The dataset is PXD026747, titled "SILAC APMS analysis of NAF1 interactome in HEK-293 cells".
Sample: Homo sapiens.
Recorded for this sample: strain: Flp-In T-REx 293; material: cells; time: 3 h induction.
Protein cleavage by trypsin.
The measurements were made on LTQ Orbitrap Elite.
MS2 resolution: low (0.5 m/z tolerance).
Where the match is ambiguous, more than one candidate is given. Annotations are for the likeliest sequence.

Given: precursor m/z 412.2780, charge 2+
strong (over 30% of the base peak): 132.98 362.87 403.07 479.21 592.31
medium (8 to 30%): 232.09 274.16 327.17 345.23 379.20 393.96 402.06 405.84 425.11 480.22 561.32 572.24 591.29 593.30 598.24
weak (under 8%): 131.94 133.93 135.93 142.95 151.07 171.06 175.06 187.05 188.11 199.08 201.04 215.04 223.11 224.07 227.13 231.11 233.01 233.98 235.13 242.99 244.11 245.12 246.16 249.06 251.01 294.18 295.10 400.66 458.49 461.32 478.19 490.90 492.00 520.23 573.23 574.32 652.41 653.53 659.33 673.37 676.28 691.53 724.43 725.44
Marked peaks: 151.07 [y1]; 479.21 [y5]; 592.31 [y6]; 724.43 [y7]; 362.87 [y7^2]; 232.09 [b2]; 345.23 [b3]; 673.37 [b7]; 132.98 [y1-H2O]; 461.32 [y5-H2O]; 574.32 [y6-H2O]; 327.17 [b3-H2O]; 425.11 [b4-NH3]; 403.07 [precursor-H2O^2]; 480.22 [y5+i]; 593.30 [y6+i]; 725.44 [y7+i]
Call: VK[Label:2H(4)]LPSGSK[Label:2H(4)] (99%)
Modified residues: a SILAC label on K2 and a SILAC label on K8
Molecular formula: C36H58[2H]8N10O11
Mass error: -0.0 ppm
Matched intensity: 68%
Backbone bonds with an ion: 4 of 7
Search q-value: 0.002